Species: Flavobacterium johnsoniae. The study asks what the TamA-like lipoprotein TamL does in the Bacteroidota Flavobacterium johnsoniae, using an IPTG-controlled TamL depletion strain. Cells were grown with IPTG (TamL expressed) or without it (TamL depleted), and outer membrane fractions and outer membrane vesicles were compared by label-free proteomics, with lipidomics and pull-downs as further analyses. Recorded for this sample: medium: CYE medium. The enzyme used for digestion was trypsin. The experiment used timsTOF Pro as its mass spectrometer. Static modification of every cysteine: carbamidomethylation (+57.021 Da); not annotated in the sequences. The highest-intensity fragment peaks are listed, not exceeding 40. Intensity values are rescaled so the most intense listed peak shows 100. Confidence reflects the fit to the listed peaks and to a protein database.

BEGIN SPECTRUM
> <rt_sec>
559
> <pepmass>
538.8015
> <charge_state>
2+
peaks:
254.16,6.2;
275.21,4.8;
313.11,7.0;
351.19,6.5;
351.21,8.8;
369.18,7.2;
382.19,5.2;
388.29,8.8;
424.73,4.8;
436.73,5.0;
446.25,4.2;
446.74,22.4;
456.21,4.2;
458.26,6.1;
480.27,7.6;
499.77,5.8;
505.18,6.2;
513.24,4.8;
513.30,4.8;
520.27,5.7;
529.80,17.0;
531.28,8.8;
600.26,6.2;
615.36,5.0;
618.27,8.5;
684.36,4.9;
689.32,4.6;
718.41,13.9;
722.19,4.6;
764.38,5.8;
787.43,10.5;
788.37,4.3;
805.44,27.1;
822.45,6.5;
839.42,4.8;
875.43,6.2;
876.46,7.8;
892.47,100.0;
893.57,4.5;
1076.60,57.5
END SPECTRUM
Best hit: AISSNTDLKK
Confidence: secure
Mods: none
Molecular formula: C45H81N13O17
Error: +1.0 ppm
Share of listed intensity explained: 64%
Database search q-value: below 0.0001
Protein match: DUF3347 domain-containing protein (SAMN05444388_103170, A0A1M5KQ10)
Location: 103-112
Protein's organism: Flavobacterium johnsoniae
Precursor neutral mass: 1075.588 Da
Identified fragments:
  892.47 y8
  1076.60 parent
  805.44 y7
  446.74 y8^2
  529.80 parent-18^2
  718.41 y6
  787.43 y7-18
  388.29 y3
  351.19 y6-17^2
  458.26 internal-TDLK
  275.21 y2
  689.32 b7
  456.21 b5-17